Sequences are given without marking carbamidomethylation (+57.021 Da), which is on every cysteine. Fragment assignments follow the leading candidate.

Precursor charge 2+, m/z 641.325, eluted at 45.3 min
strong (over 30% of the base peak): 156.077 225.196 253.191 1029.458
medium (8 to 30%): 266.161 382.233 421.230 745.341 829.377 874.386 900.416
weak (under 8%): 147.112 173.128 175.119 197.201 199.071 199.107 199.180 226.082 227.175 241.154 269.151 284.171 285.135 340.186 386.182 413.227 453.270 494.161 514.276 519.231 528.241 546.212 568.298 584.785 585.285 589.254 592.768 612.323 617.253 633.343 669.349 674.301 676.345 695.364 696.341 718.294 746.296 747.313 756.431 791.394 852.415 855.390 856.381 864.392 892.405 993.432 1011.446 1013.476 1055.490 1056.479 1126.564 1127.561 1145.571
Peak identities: none made
Leading candidate: not identified
Neutral mass: 1280.635 Da

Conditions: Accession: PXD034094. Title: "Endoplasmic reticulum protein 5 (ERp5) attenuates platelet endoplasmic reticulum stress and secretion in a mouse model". In terms of species, the sample is from Mus musculus. Recorded for this sample: genotype: wild type; material: platelet releasate; treatment: thrombin 0.5 U/ml; time: 5 min; sex: male. Protease for the digest: trypsin. Acquisition: HCD on Q Exactive HF.